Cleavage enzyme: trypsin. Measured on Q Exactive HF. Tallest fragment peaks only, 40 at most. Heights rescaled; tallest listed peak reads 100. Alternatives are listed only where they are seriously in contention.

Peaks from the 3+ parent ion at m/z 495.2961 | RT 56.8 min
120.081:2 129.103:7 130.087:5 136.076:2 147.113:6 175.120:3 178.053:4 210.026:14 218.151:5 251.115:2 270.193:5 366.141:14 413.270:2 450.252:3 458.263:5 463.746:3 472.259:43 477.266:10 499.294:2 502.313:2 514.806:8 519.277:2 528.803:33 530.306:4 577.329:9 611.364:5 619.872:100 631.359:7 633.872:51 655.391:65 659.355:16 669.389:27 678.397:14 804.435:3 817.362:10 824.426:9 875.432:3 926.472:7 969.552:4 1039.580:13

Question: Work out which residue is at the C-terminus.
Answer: Lysine, written K.

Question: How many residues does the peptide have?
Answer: 12 residues.

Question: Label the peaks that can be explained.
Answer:
- 147.113: y1
- 218.151: y2
- 413.270: y7 2+
- 270.193: b2
- 530.306: b4
- 659.355: b5
- 472.259: b7 2+
- 528.803: b8 2+
- 577.329: b9 2+
- 633.872: b10 2+
- 669.389: b11 2+
- 129.103: y1-H2O
- 130.087: y1-NH3
- 655.391: y11-H2O 2+
- 175.120: b3-H2O 2+
- 463.746: b7-NH3 2+
- 1039.580: b8-NH3
- 502.313: a4
- 631.359: a5
- 136.076: imm. Y

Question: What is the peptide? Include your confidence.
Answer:
- RLPYEQRIPLAK (very high)

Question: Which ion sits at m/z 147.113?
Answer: That peak, m/z 147.113, is y1: the last residue (K), charge 1+.

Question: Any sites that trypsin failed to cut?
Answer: The enzyme failed to cut after R1 and R7, giving a count of 2.

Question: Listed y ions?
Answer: y1, y2 and y7.